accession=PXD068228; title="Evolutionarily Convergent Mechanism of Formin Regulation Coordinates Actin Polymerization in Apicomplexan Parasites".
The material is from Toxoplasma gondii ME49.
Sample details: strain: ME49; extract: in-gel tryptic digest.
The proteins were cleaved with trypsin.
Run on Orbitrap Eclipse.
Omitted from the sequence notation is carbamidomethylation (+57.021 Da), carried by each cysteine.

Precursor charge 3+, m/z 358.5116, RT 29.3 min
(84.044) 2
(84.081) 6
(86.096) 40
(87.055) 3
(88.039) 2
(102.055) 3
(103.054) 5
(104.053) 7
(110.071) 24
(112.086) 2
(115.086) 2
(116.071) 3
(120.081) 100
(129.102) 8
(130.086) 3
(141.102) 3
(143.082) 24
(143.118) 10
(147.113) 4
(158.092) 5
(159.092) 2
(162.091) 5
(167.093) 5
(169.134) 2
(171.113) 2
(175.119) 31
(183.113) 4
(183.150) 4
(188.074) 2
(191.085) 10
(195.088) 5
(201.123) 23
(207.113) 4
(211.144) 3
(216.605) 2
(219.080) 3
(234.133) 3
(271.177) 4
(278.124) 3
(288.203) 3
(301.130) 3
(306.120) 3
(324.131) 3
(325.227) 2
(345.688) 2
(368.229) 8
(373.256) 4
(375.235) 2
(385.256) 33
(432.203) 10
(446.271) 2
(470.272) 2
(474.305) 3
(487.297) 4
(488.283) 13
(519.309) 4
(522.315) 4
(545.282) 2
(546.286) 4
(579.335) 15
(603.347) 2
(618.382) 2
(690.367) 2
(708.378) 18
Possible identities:
  FSMEGHPLR	0.99
Modified residues: none | Molecular formula: C47H72N14O13S | Monoisotopic mass: 1072.5124 Da | Precursor error: +0.5 ppm | Bond coverage: 6 of 8 | Protein: Endonuclease/exonuclease/phosphatase family protein (TGME49_293190, A0A125YFF2) | Residues: 320-328 | Species: Toxoplasma gondii | Precursor neutral mass: 1072.513 Da | Order not shown by the fragments: F1-M3
Ions assigned:
mz,ion
84.044,imm. E-H2O
86.096,imm. L/I
102.055,imm. E
104.053,imm. M
110.071,imm. H
112.086,imm. R-NH3
120.081,imm. F
158.092,y1-NH3
167.093,int. GH-CO
175.119,y1
183.150,int. PL-CO
191.085,int. SM-CO
195.088,int. GH
207.113,a2
211.144,int. PL
219.080,int. SM
271.177,y2-NH3
288.203,y2
306.120,int. EGH-H2O
324.131,int. EGH
345.688,y6-H2O^2
368.229,y3-NH3
385.256,y3
522.315,y4
579.335,y5
690.367,y6-H2O
708.378,y6